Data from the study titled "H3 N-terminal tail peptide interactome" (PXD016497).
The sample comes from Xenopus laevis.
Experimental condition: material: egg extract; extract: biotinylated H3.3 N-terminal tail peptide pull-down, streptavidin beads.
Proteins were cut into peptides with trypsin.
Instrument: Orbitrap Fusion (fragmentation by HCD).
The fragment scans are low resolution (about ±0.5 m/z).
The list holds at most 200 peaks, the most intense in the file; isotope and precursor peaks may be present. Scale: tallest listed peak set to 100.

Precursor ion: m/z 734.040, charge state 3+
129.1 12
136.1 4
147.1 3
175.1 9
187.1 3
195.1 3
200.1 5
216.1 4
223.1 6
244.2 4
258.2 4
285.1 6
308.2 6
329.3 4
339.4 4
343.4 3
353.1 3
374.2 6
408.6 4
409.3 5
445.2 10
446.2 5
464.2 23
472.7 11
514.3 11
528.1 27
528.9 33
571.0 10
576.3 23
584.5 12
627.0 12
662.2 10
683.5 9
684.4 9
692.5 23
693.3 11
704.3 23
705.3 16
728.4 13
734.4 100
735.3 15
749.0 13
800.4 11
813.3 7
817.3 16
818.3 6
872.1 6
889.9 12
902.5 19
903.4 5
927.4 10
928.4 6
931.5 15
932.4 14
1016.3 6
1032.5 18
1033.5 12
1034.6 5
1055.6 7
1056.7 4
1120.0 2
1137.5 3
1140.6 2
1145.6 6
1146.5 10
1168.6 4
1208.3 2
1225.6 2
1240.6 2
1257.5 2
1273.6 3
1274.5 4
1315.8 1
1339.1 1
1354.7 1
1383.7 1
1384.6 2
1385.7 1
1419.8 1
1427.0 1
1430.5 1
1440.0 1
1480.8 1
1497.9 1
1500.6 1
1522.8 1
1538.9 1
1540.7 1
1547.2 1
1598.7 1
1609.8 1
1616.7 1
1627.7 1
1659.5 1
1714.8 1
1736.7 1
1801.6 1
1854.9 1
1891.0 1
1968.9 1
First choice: [-17.0265]-QTIAHQHQQLTNLQMAAQR (confidence 99%)
Modified residues: cyclisation to pyroglutamate on the N-terminus
Intensity explained: 49%
Bond coverage: 12 of 18
Source protein: RRM domain-containing protein (XELAEV_18032548mg, A0A974CQ70)
Position in protein: 87-105
Species: Xenopus laevis
Observed mass: 2199.098 Da
Labelled peaks: 175.1 y1+ +R, 374.2 y3+ +AQ, 445.2 y4+ +A, 223.1 y4++, 576.3 y5+ +M, 704.3 y6+ +Q, 817.3 y7+ +L, 409.3 y7++, 931.5 y8+ +N, 1032.5 y9+ +T, 1145.6 y10+ +L, 1273.6 y11+ +Q, 1538.9 y13+ +HQ, 902.5 y15++ +HQ, 927.4 b8+, 464.2 b8++, 1055.6 b9+ +Q, 528.1 b9++, 1168.6 b10+ +L, 584.5 b10++, 1383.7 b12+ +TN, 692.5 b12++, 749.0 b13++ +L, 813.3 b14++ +Q, 285.1 y2-H2O+, 800.4 y7-NH3+, 1384.6 y12-NH3+, 195.1 b2-H2O+, 308.2 b3-H2O+, 683.5 b12-H2O++, 1140.6 a10+, 728.4 prec-H2O+++, 818.3 y7+ isotope, 928.4 b8+ isotope, 1033.5 y9+ isotope, 1056.7 b9+ isotope, 1385.7 y12-NH3+ isotope